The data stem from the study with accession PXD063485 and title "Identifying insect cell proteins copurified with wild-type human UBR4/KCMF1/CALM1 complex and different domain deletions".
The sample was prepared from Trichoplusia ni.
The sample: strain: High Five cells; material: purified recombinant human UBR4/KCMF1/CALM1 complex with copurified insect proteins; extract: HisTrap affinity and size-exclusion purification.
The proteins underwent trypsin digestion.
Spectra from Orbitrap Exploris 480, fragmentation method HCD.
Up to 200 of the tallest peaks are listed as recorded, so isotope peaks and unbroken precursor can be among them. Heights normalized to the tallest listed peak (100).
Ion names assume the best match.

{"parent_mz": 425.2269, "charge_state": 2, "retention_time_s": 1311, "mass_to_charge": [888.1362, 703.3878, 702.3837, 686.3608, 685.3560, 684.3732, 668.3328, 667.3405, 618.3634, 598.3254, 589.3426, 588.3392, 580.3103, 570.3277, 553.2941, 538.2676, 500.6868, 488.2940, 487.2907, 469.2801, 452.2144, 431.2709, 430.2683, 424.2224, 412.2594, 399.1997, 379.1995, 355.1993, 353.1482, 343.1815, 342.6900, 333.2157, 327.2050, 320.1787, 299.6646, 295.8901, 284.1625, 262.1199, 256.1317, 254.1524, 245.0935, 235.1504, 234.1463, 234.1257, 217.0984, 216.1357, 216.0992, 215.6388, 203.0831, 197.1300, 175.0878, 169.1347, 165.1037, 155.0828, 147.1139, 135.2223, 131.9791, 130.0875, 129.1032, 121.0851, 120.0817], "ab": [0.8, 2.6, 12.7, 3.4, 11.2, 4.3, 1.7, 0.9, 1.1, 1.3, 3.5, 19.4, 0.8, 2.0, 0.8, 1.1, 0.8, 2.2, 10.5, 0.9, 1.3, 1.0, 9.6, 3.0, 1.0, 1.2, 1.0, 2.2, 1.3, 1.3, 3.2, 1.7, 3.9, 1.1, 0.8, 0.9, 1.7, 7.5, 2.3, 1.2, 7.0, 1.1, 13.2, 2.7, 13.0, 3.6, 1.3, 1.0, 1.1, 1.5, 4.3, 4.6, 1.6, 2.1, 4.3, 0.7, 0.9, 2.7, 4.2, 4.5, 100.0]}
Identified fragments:
- immonium F, 120.0817
- immonium F 13C, 121.0851
- y1-H2O, 129.1032
- y1-NH3, 130.0875
- y1, 147.1139
- int GP, 155.0828
- int PV-CO, 169.1347
- int PV, 197.1300
- y4^2+, 215.6388
- int NT, 216.0992
- y2-H2O, 216.1357
- a2, 234.1257
- y2, 234.1463
- y2 13C, 235.1504
- b2-NH3, 245.0935
- int GPV, 254.1524
- int TGP, 256.1317
- b2, 262.1199
- int PVS, 284.1625
- y3, 333.2157
- y7-H2O^2+, 342.6900
- y7-NH3^2+, 343.1815
- int TGPV, 355.1993
- y4-H2O, 412.2594
- y4, 430.2683
- y4 13C, 431.2709
- y5-H2O, 469.2801
- y5, 487.2907
- y5 13C, 488.2940
- y6-H2O, 570.3277
- y6, 588.3392
- y6 13C, 589.3426
- y7-H2O, 684.3732
- y7-NH3, 685.3560
- y7-NH3 13C, 686.3608
- y7, 702.3837
- y7 13C, 703.3878
Top candidate: FNTGPVSK [very strong]
Mods: none; Calculated monoisotopic mass: 848.4392 Da; Species: Trichoplusia ni; Measured neutral mass: 848.439 Da